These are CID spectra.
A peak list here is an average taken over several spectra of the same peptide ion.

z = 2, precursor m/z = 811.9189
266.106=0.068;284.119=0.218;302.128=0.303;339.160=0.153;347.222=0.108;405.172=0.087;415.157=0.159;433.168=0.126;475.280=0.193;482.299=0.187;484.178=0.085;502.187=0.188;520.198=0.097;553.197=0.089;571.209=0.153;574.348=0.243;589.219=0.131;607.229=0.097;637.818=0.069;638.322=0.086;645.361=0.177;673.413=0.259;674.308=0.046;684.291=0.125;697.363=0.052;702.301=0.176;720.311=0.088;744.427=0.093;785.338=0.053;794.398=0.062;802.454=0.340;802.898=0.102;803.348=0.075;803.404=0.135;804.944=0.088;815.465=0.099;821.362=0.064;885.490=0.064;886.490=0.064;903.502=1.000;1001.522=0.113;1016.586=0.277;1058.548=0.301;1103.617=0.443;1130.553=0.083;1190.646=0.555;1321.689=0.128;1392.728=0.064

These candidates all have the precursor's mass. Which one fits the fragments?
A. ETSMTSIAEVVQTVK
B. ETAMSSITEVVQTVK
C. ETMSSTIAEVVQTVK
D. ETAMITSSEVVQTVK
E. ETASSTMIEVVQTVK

B, that is, ETAMSSITEVVQTVK.

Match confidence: 99%
Explained peaks: [(284.119, "b3-H2O"), (302.128, "b3"), (347.222, "y3"), (405.172, "a4"), (415.157, "b4-H2O"), (433.168, "b4"), (475.280, "y4"), (502.187, "b5-H2O"), (520.198, "b5"), (574.348, "y5"), (589.219, "b6-H2O"), (607.229, "b6"), (673.413, "y6"), (702.301, "b7-H2O"), (720.311, "b7"), (802.454, "y7"), (802.898, "p-H2O 2+"), (803.348, "b8-H2O"), (803.404, "p-H2O 2+ isotope"), (821.362, "b8"), (885.490, "y8-H2O"), (886.490, "y8-H2O isotope"), (903.502, "y8"), (1016.586, "y9"), (1103.617, "y10"), (1190.646, "y11"), (1321.689, "y12"), (1392.728, "y13")]